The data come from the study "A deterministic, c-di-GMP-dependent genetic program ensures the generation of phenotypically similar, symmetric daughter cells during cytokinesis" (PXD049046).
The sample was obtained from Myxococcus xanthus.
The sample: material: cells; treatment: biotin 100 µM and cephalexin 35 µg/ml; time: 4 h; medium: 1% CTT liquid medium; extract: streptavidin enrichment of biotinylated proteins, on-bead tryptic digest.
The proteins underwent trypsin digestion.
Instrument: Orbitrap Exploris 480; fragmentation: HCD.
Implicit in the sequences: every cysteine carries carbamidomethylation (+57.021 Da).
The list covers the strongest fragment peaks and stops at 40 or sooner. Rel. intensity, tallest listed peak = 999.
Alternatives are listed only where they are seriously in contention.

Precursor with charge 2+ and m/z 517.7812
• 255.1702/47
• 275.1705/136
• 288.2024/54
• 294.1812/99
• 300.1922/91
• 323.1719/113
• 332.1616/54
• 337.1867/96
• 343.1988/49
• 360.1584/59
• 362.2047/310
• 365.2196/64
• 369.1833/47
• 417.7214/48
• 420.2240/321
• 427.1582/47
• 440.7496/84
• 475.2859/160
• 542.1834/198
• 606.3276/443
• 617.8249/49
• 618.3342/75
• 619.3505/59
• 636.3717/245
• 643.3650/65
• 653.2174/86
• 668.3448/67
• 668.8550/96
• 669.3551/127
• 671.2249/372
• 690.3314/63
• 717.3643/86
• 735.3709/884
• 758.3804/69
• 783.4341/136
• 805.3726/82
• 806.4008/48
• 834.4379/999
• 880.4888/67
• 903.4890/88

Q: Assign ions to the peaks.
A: 275.1705 [y3] | 362.2047 [y4] | 475.2859 [y5] | 606.3276 [y6] | 735.3709 [y7] | 834.4379 [y8] | 417.7214 [y8(2+)] | 300.1922 [b3] | 717.3643 [y7-H2O] | 332.1616 [internal-MLS] | 360.1584 [internal-VEM]

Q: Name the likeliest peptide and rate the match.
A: SLVEMLSAGK
Assignment confidence: firm, 99%

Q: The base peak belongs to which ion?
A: Peak at m/z 834.4379, assigned y8: the last 8 residues (VEMLSAGK), charge 1+.

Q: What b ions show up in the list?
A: b3.

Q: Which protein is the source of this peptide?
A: Aconitate hydratase (acnA, A0A7Y4IGI1), residues 391 to 400 (shared; other genes: 1).

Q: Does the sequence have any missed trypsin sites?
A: None.